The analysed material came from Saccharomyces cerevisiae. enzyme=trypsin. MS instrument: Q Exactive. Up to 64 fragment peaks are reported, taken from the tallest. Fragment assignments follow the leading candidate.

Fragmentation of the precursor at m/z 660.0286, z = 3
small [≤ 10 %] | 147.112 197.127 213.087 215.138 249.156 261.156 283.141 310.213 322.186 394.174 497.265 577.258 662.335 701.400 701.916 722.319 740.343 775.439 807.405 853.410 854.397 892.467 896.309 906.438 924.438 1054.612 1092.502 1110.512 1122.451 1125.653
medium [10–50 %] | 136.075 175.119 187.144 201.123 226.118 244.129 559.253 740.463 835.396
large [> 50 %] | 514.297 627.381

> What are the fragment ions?
y1 (175.119), y4 (514.297), y5 (627.381), y6 (740.463), y9 (1054.612), y10 (1125.653), y12^2 (701.400), b5 (577.258), b7 (853.410), b8 (924.438), b10 (1110.512), y4-NH3 (497.265), b5-H2O (559.253), b6-H2O (722.319), b7-H2O (835.396), b8-H2O (906.438), b10-H2O (1092.502), internal DK (244.129), Y immonium (136.075)

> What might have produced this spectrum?
EGDKFYIAADKLLPIER
Reliability: 99%

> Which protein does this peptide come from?
H/ACA ribonucleoprotein complex subunit GAR1 (GAR1, P28007), residues 105 to 121.